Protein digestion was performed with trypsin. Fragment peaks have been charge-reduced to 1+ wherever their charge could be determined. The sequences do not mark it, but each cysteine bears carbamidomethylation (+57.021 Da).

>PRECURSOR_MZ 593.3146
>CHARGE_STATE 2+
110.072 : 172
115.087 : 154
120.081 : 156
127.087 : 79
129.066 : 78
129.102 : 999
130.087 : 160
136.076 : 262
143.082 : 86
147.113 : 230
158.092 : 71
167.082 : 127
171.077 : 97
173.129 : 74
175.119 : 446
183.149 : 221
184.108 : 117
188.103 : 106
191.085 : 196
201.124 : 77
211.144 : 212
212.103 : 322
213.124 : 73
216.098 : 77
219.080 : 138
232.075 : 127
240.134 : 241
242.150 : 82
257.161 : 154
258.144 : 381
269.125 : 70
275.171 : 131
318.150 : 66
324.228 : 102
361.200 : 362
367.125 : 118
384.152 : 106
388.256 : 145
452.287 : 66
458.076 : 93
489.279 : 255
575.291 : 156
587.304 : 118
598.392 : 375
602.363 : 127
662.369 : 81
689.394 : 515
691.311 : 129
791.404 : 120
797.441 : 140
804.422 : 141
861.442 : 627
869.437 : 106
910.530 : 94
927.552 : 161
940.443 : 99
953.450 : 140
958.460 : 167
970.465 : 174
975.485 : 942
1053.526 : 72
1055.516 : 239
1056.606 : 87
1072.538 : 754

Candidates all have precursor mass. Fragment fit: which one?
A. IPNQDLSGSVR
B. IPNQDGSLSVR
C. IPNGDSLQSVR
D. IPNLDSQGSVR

Candidate C.

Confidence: 0.99
Matched peaks:
- 158.092: y1-NH3+
- 175.119: y1+
- 183.149: a2+
- 211.144: b2+
- 257.161: y2-NH3+
- 269.125: internal PNG
- 384.152: internal PNGD
- 489.279: y4+
- 602.363: y5+
- 689.394: y6+
- 804.422: y7+
- 861.442: y8+
- 958.460: y9-NH3+
- 975.485: y9+
- 1055.516: y10-NH3+
- 1072.538: y10+